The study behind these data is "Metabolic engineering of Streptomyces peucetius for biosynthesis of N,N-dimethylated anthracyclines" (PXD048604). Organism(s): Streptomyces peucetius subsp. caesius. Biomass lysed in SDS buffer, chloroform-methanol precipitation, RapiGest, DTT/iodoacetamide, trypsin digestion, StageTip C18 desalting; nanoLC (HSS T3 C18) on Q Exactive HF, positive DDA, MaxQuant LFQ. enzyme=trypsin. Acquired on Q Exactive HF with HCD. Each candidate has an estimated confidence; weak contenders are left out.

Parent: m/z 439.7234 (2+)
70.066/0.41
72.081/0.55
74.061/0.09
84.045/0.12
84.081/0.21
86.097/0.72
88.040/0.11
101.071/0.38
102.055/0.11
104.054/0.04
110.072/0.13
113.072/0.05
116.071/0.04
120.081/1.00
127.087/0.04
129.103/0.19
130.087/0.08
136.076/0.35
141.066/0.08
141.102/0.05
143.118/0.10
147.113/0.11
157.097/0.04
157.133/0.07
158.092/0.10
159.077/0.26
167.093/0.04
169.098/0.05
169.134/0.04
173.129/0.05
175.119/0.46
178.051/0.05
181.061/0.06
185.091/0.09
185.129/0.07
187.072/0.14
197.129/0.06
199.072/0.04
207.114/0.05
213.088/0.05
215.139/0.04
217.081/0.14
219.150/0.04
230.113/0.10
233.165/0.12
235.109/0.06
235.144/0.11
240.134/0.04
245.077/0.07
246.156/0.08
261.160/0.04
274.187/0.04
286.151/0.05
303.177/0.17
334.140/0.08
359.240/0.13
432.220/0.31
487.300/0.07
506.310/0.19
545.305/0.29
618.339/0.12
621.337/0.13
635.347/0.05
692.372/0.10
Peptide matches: {"DAFLEGAR": "firm"}
Chemical formula: C38H59N11O13; Theoretical neutral mass: 877.4294 Da; Precursor mass error: +3.3 ppm; Matched intensity: 46%; Protein: Aminopeptidase N (pepN, A0ABY6I5E3); Position in protein: 412-419; Measured neutral mass: 877.432 Da; Order not fixed by the main ion series: D1-A2
Assignments:
70.066/0.41 none
72.081/0.55 none
74.061/0.09 none
84.045/0.12 immonium E-18
84.081/0.21 none
86.097/0.72 immonium L/I
88.040/0.11 a1
101.071/0.38 none
102.055/0.11 immonium E
104.054/0.04 none
110.072/0.13 none
113.072/0.05 none
116.071/0.04 none
120.081/1.00 immonium F
127.087/0.04 none
129.103/0.19 none
130.087/0.08 none
136.076/0.35 none
141.066/0.08 none
141.102/0.05 none
143.118/0.10 none
147.113/0.11 none
157.097/0.04 none
157.133/0.07 none
158.092/0.10 y1-17
159.077/0.26 a2
167.093/0.04 none
169.098/0.05 none
169.134/0.04 none
173.129/0.05 none
175.119/0.46 y1
178.051/0.05 none
181.061/0.06 none
185.091/0.09 none
185.129/0.07 none
187.072/0.14 b2
197.129/0.06 none
199.072/0.04 none
207.114/0.05 none
213.088/0.05 none
215.139/0.04 none
217.081/0.14 none
219.150/0.04 none
230.113/0.10 none
233.165/0.12 internal FL-28
235.109/0.06 none
235.144/0.11 none
240.134/0.04 none
245.077/0.07 none
246.156/0.08 y2
261.160/0.04 internal FL
274.187/0.04 none
286.151/0.05 y3-17
303.177/0.17 y3
334.140/0.08 b3
359.240/0.13 none
432.220/0.31 y4
487.300/0.07 none
506.310/0.19 none
545.305/0.29 y5
618.339/0.12 none
621.337/0.13 none
635.347/0.05 none
692.372/0.10 y6